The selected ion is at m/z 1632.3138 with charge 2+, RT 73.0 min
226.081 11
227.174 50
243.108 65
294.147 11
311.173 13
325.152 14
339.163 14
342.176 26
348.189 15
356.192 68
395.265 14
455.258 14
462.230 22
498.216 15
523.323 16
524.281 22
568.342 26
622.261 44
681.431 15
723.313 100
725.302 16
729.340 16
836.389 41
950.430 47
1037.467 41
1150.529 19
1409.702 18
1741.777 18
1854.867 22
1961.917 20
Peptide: ILVNQLSVDDVNVLTC(cam)ATGTLSNLTC(cam)NNSK
Confidence: good
PTMs: carbamidomethylation on C16 and carbamidomethylation on C26
Chemical formula: C135H231N39O50S2
Theoretical neutral mass: 3262.6173 Da
Bonds covered: 12 of 29
From protein: Junction plakoglobin (JUP, P14923)
Residues: 395-424
Species: Homo sapiens
Measured neutral mass: 3262.613 Da
Order taken from the database: V3-Q5, S7-V13, T15-L21, N28-K30
Peaks accounted for:
  723.313 y(6)
  356.192 internal-NQL
  243.108 internal-NQ
  227.174 b(2)
  950.430 y(8)
  622.261 y(5)
  836.389 y(7)
  1037.467 y(9)
  342.176 internal-VNQ
  568.342 b(5)
  1854.867 y(17)
  462.230 y(4)
  1741.777 y(16)
  348.189 y(3)
  681.431 b(6)
  455.258 internal-LVNQ

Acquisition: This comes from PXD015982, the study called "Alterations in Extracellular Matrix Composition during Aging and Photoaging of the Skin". organism=Homo sapiens. Recorded for this sample: material: skin, forearm (sun-exposed). Digestion of the proteins employed trypsin. The instrument in this experiment was LTQ Orbitrap Velos.